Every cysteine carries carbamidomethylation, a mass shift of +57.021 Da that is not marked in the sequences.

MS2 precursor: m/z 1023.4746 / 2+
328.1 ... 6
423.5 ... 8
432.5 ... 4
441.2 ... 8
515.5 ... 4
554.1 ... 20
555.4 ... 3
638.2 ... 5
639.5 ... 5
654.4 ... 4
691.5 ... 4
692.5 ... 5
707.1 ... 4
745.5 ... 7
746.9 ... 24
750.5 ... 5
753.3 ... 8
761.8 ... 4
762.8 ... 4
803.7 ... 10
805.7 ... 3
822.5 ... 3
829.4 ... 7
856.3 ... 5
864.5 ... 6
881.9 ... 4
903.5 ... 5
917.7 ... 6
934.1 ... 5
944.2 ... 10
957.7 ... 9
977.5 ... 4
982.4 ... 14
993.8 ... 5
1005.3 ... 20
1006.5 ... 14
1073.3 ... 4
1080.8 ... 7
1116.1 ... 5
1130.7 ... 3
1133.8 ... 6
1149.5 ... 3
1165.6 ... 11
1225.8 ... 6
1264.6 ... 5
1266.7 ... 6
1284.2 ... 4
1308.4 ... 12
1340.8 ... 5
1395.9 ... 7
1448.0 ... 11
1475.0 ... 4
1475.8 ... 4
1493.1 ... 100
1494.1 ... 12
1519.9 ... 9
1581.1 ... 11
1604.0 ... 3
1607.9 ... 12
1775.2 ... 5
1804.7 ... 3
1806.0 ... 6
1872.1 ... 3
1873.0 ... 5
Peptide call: (+26.02)-ADDLLPLGDQTQDGDFGSR (confidence 85%)
Modified residues: an acetaldehyde adduct on the N-terminus; Monoisotopic mass: 2044.9338 Da; Error: +0.4 ppm; Cleavages seen: 8 of 18; Source protein: U4/U6.U5 tri-snRNP-associated protein 1 (SART1, O43290); Observed mass: 2044.935 Da; Stretches of unproven order: A1-D2, P6-Q10, G14-R19
Peaks accounted for: 328.1 [b3] | 441.2 [b4] | 554.1 [b5] | 638.2 [y6] | 746.9 [y14++] | 753.3 [y7] | 803.7 [y15++ or b8-H2O] | 864.5 [y8-NH3] | 917.7 [y17++] | 982.4 [y9] | 1165.6 [b11] | 1264.6 [y12-H2O] | 1493.1 [y14] | 1494.1 [y14 isotope]

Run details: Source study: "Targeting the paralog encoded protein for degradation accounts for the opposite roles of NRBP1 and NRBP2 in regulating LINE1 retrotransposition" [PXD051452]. Sample from Homo sapiens. Sample conditions: strain: MCF-7; material: cells; extract: immunoprecipitate, in-gel trypsin digest. The proteins had been digested by trypsin. The fragment scans are low resolution (about ±0.5 m/z).